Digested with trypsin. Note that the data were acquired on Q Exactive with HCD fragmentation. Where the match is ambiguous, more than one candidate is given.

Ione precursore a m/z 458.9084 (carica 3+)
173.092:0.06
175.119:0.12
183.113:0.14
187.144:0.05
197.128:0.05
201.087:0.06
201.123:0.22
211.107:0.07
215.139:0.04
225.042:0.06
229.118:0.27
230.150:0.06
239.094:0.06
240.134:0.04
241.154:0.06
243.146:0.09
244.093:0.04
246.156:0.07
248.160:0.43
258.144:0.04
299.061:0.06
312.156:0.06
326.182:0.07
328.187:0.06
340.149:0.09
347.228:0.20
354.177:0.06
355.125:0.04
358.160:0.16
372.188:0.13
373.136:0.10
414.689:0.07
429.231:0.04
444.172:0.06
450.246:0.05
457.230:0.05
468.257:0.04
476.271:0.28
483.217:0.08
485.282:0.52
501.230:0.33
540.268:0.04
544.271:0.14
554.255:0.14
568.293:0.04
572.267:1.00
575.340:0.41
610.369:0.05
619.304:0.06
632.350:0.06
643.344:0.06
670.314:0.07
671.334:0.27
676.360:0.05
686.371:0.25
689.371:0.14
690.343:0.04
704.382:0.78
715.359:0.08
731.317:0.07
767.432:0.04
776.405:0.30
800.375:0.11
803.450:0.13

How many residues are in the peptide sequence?
It contains 13 residues.

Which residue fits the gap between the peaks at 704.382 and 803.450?
Here the gap is 99.068, a match for valine (V) with its residue mass of 99.068.

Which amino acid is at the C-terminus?
Residue: lysine (K).

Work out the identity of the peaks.
248.160 [y2+ +TK]; 347.228 [y3+ +V]; 476.271 [y4+ +E]; 575.340 [y5+ +V]; 704.382 [y6+ +E]; 803.450 [y7+ +V]; 372.188 [b4+]; 501.230 [b5+ +E]; 572.267 [b6+ +A]; 671.334 [b7+ +V]; 800.375 [b8+ +E]; 230.150 [y2-H2O+]; 686.371 [y6-H2O+]; 429.231 [y8-NH3++]; 183.113 [b2-NH3+]; 240.134 [b3-NH3+]; 354.177 [b4-H2O+]; 483.217 [b5-H2O+]; 554.255 [b6-H2O+]; 544.271 [a6+]; 643.344 [a7+]; 173.092 [internal-EA-CO]; 201.087 [internal-EA]; 201.123 [internal-VT]; 211.107 [internal-VE-H2O]; 229.118 [internal-VE]; 244.093 [internal-AGD]; 328.187 [internal-VEV]; 340.149 [internal-EVE-H2O]; 358.160 [internal-EVE]; 373.136 [internal-AGDE]; 457.230 [internal-VEVE]

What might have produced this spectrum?
KAGDEAVEVEVTK (prob. 99%)

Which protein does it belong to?
H/ACA ribonucleoprotein complex subunit 4-like (LOC107814582, A0A1S4C2X0, Nicotiana tabacum), residues 500 to 512; the same sequence is also encoded elsewhere (other genes: 1).

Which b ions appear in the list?
b4, b5, b6, b7 and b8.

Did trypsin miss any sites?
Missed cleavages: 1; C-terminal to K1.